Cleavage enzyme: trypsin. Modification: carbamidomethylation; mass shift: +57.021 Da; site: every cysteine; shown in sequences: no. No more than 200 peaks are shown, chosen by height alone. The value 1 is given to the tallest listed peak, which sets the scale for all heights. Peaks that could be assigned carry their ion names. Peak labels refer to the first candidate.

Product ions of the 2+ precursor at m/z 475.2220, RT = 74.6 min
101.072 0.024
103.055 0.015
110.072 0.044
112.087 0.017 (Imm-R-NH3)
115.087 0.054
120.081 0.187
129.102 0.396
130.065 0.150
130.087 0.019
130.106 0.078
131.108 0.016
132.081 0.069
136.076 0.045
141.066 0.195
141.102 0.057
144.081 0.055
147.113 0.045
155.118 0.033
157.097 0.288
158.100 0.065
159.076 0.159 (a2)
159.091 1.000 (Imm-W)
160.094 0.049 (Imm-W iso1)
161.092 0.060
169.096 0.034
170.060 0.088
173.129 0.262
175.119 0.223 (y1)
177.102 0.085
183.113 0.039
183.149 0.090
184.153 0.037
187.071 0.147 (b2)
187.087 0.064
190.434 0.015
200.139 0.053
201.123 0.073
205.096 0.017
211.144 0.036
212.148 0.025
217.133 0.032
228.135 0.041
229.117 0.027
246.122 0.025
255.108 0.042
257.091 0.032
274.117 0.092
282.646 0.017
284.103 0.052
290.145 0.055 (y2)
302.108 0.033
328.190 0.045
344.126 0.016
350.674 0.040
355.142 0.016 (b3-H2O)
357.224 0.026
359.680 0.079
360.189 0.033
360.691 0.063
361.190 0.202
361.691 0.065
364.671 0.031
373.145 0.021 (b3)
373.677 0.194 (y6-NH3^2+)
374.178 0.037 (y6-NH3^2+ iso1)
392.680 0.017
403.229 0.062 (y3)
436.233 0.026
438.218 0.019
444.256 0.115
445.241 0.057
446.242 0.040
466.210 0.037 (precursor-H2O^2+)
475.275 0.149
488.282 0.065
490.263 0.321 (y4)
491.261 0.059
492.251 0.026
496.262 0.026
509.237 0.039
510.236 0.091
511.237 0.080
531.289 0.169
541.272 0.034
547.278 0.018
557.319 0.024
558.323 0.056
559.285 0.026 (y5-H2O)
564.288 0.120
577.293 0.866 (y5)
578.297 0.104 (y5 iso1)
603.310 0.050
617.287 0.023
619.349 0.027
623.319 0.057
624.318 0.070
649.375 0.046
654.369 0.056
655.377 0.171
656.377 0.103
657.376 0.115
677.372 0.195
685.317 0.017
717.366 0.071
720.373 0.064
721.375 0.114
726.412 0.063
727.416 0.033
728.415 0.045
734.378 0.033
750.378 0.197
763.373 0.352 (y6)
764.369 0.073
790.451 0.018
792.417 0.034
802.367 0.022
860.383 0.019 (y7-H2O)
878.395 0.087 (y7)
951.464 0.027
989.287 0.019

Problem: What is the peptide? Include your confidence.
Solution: ADWSSLS[+27.9949]R
Probability: 90%

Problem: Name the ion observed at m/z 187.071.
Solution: The signal at m/z 187.071 corresponds to b2, namely the first 2 residues (AD), charge 1+.

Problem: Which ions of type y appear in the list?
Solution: y1, y2, y3, y4, y5, y6 and y7.

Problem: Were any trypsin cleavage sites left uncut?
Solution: No.